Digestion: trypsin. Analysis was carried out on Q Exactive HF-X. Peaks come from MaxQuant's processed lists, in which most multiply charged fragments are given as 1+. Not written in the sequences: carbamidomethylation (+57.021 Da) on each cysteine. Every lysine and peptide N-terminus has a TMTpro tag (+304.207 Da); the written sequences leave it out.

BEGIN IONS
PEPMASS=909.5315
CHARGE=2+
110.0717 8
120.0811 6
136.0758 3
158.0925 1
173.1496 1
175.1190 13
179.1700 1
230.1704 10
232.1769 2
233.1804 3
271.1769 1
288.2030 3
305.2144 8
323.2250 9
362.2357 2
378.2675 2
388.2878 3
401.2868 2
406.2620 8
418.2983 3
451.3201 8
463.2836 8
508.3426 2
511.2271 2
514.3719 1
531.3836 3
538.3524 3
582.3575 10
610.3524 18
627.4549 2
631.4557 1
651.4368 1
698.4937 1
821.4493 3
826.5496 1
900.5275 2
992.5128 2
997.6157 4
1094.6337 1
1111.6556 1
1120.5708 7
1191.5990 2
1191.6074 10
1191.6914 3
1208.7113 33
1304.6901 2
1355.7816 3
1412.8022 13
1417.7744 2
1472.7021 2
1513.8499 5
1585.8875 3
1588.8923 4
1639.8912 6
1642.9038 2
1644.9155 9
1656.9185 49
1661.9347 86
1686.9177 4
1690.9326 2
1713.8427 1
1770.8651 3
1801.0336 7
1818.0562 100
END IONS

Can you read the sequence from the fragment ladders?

Precursor (2+) at m/z 909.5315: neutral mass 1817.048 Da.

y ions read from the C-terminal end; the starting point is water plus a proton (19.018):
y1 175.1190: +156.1012 = R
y2 288.2030: +113.0840 = L/I
y3 401.2868: +113.0838 = L/I
y4 514.3719: +113.0851 = L/I
y5 627.4549: +113.0830 = L/I
y6 698.4937: +71.0388 = A
y7 826.5496: +128.0559 = Q
y9 997.6157: +171.0661 = maybe G + N; order not shown
y10 1111.6556: +114.0399 = N
y11 1208.7113: +97.0557 = P
y12 1355.7816: +147.0703 = F
y13 1412.8022: +57.0206 = G
Spacing between the final y ion and MH+: 405.25 = T with the terminal +304.21

b ladder (N-terminus first), start = proton (1.007):
b1 406.2620: +405.2547 = T with the terminal +304.21
b2 463.2836: +57.0216 = G
b3 610.3524: +147.0688 = F
b5 821.4493: +211.0969 = maybe N + P; order not shown
b7 992.5128: +171.0635 = maybe G + N; order not shown
b8 1120.5708: +128.0580 = Q
b9 1191.6074: +71.0366 = A
b10 1304.6901: +113.0827 = L/I
b11 1417.7744: +113.0843 = L/I
Spacing between the final b ion and MH+ minus water: 382.27 = unidentified residues

Partial sequence: TGFPN(171.0635 Da)QALLLLR. Any L could be I.

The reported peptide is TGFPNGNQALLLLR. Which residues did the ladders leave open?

GN accounts for the 171.0635 gap (calc. 171.064).
Whole peptide: calculated 1817.048 Da, measured 1817.048.

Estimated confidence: 99%
Explained peaks: imm. F at 120.0811; y1-NH3 at 158.0925; y1 at 175.1190; y2-NH3 at 271.1769; y2 at 288.2030; cleaved tag at 305.2144; a1 at 378.2675; y3 at 401.2868; b1 at 406.2620; b2 at 463.2836; int. PNGNQ at 511.2271; y4 at 514.3719; a3 at 582.3575; b3 at 610.3524; y5 at 627.4549; y6 at 698.4937; b5 at 821.4493; y7 at 826.5496; precursor-H2O^2 at 900.5275; b7 at 992.5128; y9 at 997.6157; y10-NH3 at 1094.6337; y10 at 1111.6556; b8 at 1120.5708; b9 at 1191.6074; y11-NH3 at 1191.6914; y11 at 1208.7113; b10 at 1304.6901; y12 at 1355.7816; y13 at 1412.8022; b11 at 1417.7744; precursor at 1818.0562